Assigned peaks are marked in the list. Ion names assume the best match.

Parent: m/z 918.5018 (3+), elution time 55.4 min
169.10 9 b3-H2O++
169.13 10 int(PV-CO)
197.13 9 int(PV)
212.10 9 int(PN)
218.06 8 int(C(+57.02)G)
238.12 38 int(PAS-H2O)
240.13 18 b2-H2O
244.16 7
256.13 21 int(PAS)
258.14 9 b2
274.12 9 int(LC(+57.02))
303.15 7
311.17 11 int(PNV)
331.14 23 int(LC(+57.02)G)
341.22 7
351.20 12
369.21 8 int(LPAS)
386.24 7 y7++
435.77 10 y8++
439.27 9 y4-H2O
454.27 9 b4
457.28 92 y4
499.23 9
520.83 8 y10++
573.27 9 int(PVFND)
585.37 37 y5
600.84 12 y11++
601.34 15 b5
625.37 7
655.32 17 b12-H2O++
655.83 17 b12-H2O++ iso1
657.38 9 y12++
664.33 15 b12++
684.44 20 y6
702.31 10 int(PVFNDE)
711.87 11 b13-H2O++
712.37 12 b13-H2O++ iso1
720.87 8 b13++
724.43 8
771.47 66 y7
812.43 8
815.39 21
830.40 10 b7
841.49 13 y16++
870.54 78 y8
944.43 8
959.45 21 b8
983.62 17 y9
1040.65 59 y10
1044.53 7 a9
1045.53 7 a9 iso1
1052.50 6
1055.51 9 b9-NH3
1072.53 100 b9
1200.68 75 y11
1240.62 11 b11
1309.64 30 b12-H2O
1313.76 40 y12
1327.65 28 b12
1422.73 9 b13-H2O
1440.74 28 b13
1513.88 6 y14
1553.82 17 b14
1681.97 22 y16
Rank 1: KEPVFNDELPASILC(+57.02)GIVSVKPNVK [0.99]
Chemical formula: C124H205N31O37S; Explained intensity: 92%; Backbone bonds with an ion: 17 of 24; Source protein: Flavin-containing monooxygenase 3 (FMO3, P31513); Residues: 280-304; Protein's organism: Homo sapiens

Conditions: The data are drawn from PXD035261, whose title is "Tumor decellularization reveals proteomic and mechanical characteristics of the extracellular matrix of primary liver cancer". The sample material stems from Homo sapiens. Proteolysis was carried out with trypsin. Acquired on Orbitrap Fusion Lumos with HCD.